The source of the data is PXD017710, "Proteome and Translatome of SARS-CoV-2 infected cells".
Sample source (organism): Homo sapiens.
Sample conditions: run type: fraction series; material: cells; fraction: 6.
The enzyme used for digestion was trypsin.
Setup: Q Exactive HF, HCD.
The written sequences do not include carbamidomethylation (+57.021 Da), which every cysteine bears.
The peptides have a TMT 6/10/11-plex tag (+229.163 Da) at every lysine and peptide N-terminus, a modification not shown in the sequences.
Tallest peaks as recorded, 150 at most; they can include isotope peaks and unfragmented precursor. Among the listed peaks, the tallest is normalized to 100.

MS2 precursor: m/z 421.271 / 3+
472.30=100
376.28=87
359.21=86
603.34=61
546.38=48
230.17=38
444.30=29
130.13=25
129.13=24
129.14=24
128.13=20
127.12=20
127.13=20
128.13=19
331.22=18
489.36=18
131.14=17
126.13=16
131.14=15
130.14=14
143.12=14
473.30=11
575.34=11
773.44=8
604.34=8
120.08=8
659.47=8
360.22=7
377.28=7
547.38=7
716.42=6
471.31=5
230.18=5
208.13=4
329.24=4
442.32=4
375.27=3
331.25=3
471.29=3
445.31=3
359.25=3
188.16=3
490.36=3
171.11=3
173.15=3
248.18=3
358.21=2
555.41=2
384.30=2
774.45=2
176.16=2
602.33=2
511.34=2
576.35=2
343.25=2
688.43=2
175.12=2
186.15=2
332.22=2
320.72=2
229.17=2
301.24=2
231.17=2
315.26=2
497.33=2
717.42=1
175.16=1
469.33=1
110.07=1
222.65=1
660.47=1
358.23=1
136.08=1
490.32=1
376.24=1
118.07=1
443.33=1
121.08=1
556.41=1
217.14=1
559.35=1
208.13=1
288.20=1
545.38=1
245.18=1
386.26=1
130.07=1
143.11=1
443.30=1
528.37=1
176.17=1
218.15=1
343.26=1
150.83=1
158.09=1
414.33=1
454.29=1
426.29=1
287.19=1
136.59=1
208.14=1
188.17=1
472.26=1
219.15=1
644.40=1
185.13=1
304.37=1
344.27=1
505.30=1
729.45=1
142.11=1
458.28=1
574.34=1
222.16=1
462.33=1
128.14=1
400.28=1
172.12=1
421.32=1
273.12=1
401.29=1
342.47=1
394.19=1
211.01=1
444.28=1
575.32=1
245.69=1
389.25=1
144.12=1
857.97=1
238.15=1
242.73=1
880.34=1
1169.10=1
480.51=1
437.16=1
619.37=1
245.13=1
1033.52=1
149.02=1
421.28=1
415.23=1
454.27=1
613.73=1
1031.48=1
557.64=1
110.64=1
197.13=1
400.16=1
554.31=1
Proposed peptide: EIMLGLK (99%)
Modified residues: only the fixed ones; Molecular formula: C52[13C]8H106N10[15N]2O14S; Theoretical neutral mass: 1260.7881 Da; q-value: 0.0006; Protein: Glutamine--fructose-6-phosphate aminotransferase [isomerizing] 1 (GFPT1, Q06210); Location: 523-529; Order taken from the database: none
Assignments:
* 126.13 = reporter ion
* 127.12 = reporter ion
* 127.13 = reporter ion
* 128.13 = reporter ion
* 128.13 = reporter ion
* 128.14 = reporter ion
* 129.13 = reporter ion
* 129.14 = reporter ion
* 130.13 = reporter ion
* 130.14 = reporter ion
* 131.14 = reporter ion
* 131.14 = reporter ion
* 143.12 = int LG-28
* 144.12 = int LG-28 iso1
* 171.11 = int LG
* 172.12 = int LG iso1
* 217.14 = int IM-28
* 230.17 = intact tag
* 231.17 = intact tag iso1
* 245.13 = int IM
* 245.18 = y2^2
* 245.69 = y2^2 iso1
* 331.22 = a1
* 332.22 = a1 iso1
* 359.21 = b1
* 359.25 = y1-17
* 360.22 = b1 iso1
* 376.28 = y1
* 377.28 = y1 iso1
* 444.30 = a2
* 445.31 = a2 iso1
* 454.29 = b2-18
* 472.30 = b2
* 473.30 = b2 iso1
* 489.36 = y2
* 490.36 = y2 iso1
* 528.37 = y3-18
* 546.38 = y3
* 547.38 = y3 iso1
* 575.34 = a3
* 576.35 = a3 iso1
* 603.34 = b3
* 604.34 = b3 iso1
* 659.47 = y4
* 660.47 = y4 iso1
* 688.43 = a4
* 716.42 = b4
* 717.42 = b4 iso1
* 773.44 = b5
* 774.45 = b5 iso1